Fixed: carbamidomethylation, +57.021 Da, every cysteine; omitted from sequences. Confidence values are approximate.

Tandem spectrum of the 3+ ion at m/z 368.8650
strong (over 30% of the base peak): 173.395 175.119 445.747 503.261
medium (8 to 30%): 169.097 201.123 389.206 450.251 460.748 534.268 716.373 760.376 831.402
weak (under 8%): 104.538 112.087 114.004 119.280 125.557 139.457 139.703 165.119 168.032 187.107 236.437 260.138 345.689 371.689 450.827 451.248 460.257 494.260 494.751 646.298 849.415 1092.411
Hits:
* VDISRPFDR, probability 99%
Formula: C48H77N15O15
Monoisotopic mass: 1103.5724 Da
Bonds covered: 6 of 8
Species: Ferrimicrobium acidiphilum
Neutral mass: 1103.573 Da
Ions assigned:
- R-NH3 immonium, 112.087
- y1+, 175.119
- a2+, 187.107
- internal IS, 201.123
- y5++, 345.689
- y6++, 389.206
- y7++, 445.747
- y8-H2O++, 494.260
- y8-NH3++, 494.751
- y8++, 503.261
- y4+, 534.268
- y6-NH3+, 760.376

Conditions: The sample comes from Ferrimicrobium acidiphilum DSM 19497. Recorded for this sample: run type: fraction series; strain: DSM 19497; material: cells; fraction: basic reverse phase fraction 09. The digesting enzyme was trypsin. Tandem mass spectra were obtained on Orbitrap Fusion by means of HCD fragmentation.